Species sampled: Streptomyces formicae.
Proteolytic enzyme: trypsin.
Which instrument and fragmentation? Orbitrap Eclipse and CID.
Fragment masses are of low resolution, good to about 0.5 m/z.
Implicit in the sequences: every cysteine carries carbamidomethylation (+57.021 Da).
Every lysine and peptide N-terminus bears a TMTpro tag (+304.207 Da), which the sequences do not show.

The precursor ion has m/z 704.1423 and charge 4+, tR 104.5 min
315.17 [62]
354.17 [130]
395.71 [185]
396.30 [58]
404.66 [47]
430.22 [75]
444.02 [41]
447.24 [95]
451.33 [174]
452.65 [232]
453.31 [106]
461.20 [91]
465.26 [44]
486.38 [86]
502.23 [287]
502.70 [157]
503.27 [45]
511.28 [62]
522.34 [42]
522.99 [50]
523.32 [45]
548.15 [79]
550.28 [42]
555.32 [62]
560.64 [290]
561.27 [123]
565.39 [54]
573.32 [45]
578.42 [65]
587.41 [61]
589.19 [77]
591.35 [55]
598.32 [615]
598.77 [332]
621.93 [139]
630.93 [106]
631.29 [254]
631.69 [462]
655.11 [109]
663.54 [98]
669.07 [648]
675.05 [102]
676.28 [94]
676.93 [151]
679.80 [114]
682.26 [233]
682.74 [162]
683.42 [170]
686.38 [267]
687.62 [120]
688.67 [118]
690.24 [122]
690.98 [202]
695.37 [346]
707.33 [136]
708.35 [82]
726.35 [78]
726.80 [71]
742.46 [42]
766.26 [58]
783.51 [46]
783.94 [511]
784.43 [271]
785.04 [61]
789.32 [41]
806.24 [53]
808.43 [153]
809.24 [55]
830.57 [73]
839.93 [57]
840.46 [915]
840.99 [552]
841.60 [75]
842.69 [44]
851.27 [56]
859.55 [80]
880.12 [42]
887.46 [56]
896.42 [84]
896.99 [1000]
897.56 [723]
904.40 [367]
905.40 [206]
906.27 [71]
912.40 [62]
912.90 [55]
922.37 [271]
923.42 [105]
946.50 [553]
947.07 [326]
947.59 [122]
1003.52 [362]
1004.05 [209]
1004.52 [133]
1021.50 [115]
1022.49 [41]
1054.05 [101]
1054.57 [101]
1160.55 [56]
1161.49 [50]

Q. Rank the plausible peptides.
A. TIVQLIHDGAVDLIVNTPYGTGGR
P(correct): 0.99
Not ruled out: none in contention

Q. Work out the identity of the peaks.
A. y5 = 447.24, y7 = 707.33, y7^2 = 354.17, y8 = 808.43, y9 = 922.37, y10 = 1021.50, y13^2 = 682.26, b5 = 859.55, b10^2 = 676.93, b12^2 = 783.94, b13^2 = 840.46, b14^2 = 896.99, b15^2 = 946.50, b16^2 = 1003.52, b17^2 = 1054.57, y20^3 or y7-NH3 = 690.24, y7 13C = 708.35, y8 13C = 809.24, y9 13C = 923.42, y10 13C = 1022.49

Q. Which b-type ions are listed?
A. b5, b10, b12, b13, b14, b15, b16 and b17.